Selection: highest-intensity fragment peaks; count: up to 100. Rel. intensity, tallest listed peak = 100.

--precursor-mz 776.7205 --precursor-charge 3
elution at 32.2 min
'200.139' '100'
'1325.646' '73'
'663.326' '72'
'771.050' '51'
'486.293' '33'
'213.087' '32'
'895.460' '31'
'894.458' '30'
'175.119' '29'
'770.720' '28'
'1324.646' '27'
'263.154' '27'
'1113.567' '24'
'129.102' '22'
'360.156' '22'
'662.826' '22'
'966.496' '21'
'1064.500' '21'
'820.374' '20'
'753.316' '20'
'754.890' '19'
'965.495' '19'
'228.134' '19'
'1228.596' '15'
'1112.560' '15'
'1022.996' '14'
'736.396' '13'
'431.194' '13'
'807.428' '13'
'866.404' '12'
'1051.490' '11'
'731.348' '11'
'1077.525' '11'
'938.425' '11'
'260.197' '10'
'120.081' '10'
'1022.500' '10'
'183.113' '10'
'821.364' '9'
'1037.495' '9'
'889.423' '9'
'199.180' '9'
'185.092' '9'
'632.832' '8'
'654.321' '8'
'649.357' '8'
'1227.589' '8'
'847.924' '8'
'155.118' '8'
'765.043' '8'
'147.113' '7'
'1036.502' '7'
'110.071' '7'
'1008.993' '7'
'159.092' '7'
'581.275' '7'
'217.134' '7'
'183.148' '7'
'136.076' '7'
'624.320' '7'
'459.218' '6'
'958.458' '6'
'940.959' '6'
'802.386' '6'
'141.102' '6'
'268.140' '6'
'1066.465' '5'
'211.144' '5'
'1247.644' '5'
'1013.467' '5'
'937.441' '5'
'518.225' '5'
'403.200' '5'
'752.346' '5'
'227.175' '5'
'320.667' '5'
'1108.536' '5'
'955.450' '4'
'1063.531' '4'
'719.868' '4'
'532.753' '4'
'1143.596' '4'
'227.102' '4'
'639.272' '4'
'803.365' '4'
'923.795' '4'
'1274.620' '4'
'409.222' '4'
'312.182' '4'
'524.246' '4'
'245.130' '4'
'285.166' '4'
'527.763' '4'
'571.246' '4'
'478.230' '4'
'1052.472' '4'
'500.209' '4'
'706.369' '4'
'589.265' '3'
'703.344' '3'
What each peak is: 771.050 -> precursor-NH3+++; 175.119 -> y1; 770.720 -> precursor-H2O+++; 263.154 -> y4++; 1064.500 -> b8; 820.374 -> b6; 754.890 -> y12++; 1022.996 -> y16++ iso1; 431.194 -> internal-GEPF; 1077.525 -> b17++; 938.425 -> y7-NH3; 120.081 -> imm F; 1022.500 -> y16++; 1037.495 -> y8-NH3; 632.832 -> y10++; 847.924 -> y14++; 1036.502 -> y8-H2O; 110.071 -> imm H; 1008.993 -> b16++; 159.092 -> imm W; 581.275 -> b9++; 136.076 -> imm Y; 624.320 -> y10-NH3++; 459.218 -> b7++; 940.959 -> y15++; 268.140 -> b2-NH3; 1247.644 -> y10-NH3; 937.441 -> y7-H2O; 752.346 -> y6-NH3; 320.667 -> y5++; 955.450 -> y7; 532.753 -> b8++; 1274.620 -> b10; 312.182 -> y2; 524.246 -> b8-NH3++; 285.166 -> b2; 527.763 -> y8++; 478.230 -> y7++; 706.369 -> y11++
Proposed peptides:
1) QRYWGEPFPIVWEDGRHR (prob. 0.99)
Monoisotopic mass: 2327.1348 Da
Backbone bonds with an ion: 13 of 17
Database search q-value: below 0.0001
Protein's organism: Akkermansia muciniphila
Measured neutral mass: 2327.140 Da
Another precursor seems to contribute: MGVKEGTPFKKPIVEFSYKDDSLGDPFINDDYAR, 5+, precursor 776.59. Ions: 409.222 -> y3; 639.272 -> y5; 703.344 -> b7; 753.316 -> y6; 866.404 -> y7; 1013.467 -> y8

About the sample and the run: The analysed material came from Akkermansia muciniphila ATCC BAA-835. Experimental condition: strain: MucT (ATCC BAA-835); material: cells; medium: basal medium; treatment: vehicle control; time: 21 h. Digest: trypsin. Instrument used: Orbitrap Exploris 480. Fragmentation used: HCD.